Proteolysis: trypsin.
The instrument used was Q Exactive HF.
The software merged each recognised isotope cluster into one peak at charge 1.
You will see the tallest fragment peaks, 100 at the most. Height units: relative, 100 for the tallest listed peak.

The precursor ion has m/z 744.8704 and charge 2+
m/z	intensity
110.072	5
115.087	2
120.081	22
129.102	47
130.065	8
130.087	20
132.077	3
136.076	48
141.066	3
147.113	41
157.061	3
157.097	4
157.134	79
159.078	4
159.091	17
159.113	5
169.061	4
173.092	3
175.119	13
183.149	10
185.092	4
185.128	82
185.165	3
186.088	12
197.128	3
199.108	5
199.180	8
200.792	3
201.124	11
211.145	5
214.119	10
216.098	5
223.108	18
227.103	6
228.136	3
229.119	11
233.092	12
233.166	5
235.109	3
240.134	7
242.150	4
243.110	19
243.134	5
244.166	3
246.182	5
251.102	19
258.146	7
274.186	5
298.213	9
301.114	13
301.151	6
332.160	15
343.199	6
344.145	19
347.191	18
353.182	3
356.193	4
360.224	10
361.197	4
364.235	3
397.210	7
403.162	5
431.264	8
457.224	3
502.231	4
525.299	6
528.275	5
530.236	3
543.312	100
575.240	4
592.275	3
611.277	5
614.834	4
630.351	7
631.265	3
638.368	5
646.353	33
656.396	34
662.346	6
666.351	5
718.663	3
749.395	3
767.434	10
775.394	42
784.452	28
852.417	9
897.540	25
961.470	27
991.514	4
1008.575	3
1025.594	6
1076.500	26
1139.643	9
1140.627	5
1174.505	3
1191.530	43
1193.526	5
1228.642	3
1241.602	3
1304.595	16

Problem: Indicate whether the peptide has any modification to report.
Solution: None.

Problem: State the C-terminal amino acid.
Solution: K, that is, lysine.

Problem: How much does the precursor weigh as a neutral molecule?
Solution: 1487.726 Da, the result of (m/z minus 1.00728) times 2.

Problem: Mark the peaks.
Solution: 147.113 y1 +K; 246.182 y2 +V; 360.224 y3 +N; 431.264 y4 +A; 646.353 y6 +TN; 775.394 y7 +E; 961.470 y8 +W; 1076.500 y9 +D; 1191.530 y10 +D; 185.128 b2 +AL; 298.213 b3 +L; 129.102 y1-18; 130.087 y1-17; 343.199 y3-17; 530.236 y9-17^2+; 1174.505 y10-17; 157.134 a2; 344.145 int(LDD); 159.091 immonium W

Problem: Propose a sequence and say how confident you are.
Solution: {"ALLDDWETNANVK": "confident"}

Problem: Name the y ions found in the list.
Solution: y1, y2, y3, y4, y6, y7, y8, y9 and y10.

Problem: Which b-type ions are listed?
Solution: b2 and b3.